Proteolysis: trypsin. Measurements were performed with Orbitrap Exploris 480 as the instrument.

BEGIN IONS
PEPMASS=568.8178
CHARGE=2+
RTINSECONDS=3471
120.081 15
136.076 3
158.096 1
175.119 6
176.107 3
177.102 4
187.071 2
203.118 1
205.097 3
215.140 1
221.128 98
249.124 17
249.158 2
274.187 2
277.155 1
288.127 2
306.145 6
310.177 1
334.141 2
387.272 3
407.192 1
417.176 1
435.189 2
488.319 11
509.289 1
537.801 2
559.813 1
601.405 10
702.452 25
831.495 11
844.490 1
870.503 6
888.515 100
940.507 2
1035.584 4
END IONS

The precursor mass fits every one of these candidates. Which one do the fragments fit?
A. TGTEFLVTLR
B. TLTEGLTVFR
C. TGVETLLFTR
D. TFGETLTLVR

D, peptide TFGETLTLVR.

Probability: 99%
Ion assignments:
| m/z | ion |
|---|---|
| 120.08 | imm(F) |
| 175.12 | y1 |
| 177.10 | internal FG-CO |
| 187.07 | internal GE |
| 205.10 | internal FG |
| 215.14 | internal TL |
| 221.13 | a2 |
| 249.12 | b2 |
| 274.19 | y2 |
| 306.15 | b3 |
| 334.14 | internal FGE |
| 387.27 | y3 |
| 407.19 | a4 |
| 417.18 | b4-H2O |
| 435.19 | b4 |
| 488.32 | y4 |
| 509.29 | y9-H2O++ |
| 559.81 | parent-H2O++ |
| 601.41 | y5 |
| 702.45 | y6 |
| 831.50 | y7 |
| 870.50 | y8-H2O |
| 888.52 | y8 |
| 1035.58 | y9 |